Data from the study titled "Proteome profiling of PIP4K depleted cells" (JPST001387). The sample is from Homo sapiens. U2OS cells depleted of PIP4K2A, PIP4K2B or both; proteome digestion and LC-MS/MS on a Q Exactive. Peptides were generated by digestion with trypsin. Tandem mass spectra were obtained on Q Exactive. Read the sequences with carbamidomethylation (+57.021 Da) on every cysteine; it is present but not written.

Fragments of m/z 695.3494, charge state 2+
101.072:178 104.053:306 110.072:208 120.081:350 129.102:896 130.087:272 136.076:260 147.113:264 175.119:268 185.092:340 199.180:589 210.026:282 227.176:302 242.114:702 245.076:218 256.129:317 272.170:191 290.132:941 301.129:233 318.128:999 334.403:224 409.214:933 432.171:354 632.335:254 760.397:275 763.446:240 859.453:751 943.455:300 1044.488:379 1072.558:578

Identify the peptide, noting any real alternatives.
#1 MWNVVQSNNGIK | near certain

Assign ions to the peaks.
{"147.113": "y1 +K", "632.335": "y6", "760.397": "y7 +Q", "859.453": "y8 +V", "1072.558": "y10 +NV", "318.128": "b2 +MW", "432.171": "b3 +N", "129.102": "y1-H2O", "130.087": "y1-NH3", "290.132": "a2", "301.129": "int WN", "101.072": "imm(Q)", "104.053": "imm(M)"}